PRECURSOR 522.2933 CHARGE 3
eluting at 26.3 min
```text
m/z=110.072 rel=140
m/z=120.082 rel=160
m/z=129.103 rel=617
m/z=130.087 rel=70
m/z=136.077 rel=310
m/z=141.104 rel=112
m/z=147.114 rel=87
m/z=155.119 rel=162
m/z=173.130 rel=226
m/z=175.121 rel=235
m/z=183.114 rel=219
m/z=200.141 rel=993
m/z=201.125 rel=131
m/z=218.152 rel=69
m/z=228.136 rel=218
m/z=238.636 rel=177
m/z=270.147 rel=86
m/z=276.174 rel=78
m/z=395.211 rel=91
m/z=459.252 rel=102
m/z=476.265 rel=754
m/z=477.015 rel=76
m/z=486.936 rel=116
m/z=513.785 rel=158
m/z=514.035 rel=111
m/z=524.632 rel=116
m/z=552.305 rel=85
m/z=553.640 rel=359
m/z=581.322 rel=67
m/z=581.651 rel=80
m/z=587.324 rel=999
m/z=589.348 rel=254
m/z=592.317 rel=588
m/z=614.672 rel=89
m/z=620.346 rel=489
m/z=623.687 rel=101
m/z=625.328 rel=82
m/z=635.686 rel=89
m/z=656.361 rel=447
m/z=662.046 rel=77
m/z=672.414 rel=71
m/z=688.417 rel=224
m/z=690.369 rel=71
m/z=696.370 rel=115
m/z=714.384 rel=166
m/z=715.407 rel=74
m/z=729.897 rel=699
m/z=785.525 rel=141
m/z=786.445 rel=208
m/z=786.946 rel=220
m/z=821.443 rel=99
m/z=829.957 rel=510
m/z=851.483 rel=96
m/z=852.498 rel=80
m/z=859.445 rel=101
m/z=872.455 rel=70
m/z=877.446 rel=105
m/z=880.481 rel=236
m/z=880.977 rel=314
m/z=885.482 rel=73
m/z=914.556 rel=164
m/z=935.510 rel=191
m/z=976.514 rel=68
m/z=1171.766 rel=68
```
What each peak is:
175.121  y1 +R
476.265  y4 +PGF
238.636  y4 2+
589.348  y5 +I
688.417  y6 +V
851.483  y7 +Y
714.384  b8
877.446  b9 +Y
976.514  b10 +V
581.322  y11-H2O 2+
625.328  b7-H2O
696.370  b8-H2O
859.445  b9-H2O
120.082  imm. F
136.077  imm. Y
Best hit: EKAGGTVAYVIPGFR
Chance of being right: 90%
Also possible: nothing close
PTMs: none | Error: +10.9 ppm | Matched intensity: 21% | Precursor neutral mass: 1563.858 Da | Residues whose order the peaks leave open: E1-A8, P12-F14

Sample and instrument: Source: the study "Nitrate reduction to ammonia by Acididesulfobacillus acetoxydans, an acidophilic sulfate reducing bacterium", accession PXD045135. The sample derives from Acididesulfobacillus acetoxydans. Sample details: strain: DSM 29876; material: cells; medium: anoxic basal medium with glycerol and yeast extract; time: mid-exponential phase; treatment: nitrate as electron acceptor (20 mM nitrate). Digestion protease: trypsin. Fragment spectra were generated by HCD and measured on Orbitrap Exploris 480.